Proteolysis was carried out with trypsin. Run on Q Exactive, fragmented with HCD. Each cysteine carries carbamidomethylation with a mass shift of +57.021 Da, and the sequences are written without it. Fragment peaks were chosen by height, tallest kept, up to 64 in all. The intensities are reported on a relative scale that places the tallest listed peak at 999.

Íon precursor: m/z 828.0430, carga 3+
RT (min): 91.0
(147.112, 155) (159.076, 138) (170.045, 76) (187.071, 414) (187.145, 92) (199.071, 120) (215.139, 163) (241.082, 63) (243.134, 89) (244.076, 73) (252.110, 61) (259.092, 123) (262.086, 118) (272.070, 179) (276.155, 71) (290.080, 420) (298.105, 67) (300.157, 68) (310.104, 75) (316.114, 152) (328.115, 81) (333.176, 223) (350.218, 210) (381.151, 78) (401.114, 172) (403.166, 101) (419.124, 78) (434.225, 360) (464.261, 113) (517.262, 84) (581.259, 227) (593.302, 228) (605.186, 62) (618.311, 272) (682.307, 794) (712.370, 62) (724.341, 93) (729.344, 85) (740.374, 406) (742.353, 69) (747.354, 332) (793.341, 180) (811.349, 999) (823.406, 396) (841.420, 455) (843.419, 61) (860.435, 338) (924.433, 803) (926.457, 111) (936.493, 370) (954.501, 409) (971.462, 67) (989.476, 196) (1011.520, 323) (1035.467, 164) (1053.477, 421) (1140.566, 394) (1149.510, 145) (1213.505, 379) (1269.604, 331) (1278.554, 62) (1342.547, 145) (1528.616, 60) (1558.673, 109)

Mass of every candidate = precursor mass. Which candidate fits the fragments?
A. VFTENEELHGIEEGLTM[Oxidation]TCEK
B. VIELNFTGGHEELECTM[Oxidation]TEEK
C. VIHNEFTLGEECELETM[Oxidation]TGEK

C, which is VIHNEFTLGEECELETM[Oxidation]TGEK.

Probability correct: 99%
Ions assigned: 147.112 y1, 159.076 int(TG), 187.071 int(GE), 187.145 int(TL-CO), 215.139 int(TL), 241.082 int(EE-H2O), 243.134 int(EL), 252.110 int(HN), 259.092 int(EE), 262.086 int(EC-CO), 272.070 int(EC-H2O), 276.155 y2, 290.080 int(EC), 298.105 int(GEE-H2O), 300.157 int(LGE), 316.114 int(GEE), 333.176 y3, 350.218 b3, 381.151 int(HNE), 401.114 int(EEC-H2O), 403.166 int(CEL), 419.124 int(EEC), 434.225 y4, 464.261 b4, 517.262 y5-CH4SO, 581.259 y5, 593.302 b5, 618.311 y6-CH4SO, 682.307 y6, 740.374 b6, 747.354 y7-CH4SO, 793.341 y7-H2O, 811.349 y7, 823.406 b7-H2O, 841.420 b7, 860.435 y8-CH4SO, 924.433 y8, 936.493 b8-H2O, 954.501 b8, 989.476 y9-CH4SO, 1011.520 b9, 1035.467 y9-H2O, 1053.477 y9, 1140.566 b10, 1149.510 y10-CH4SO, 1213.505 y10, 1269.604 b11, 1278.554 y11-CH4SO, 1342.547 y11, 1528.616 y13, 1558.673 b13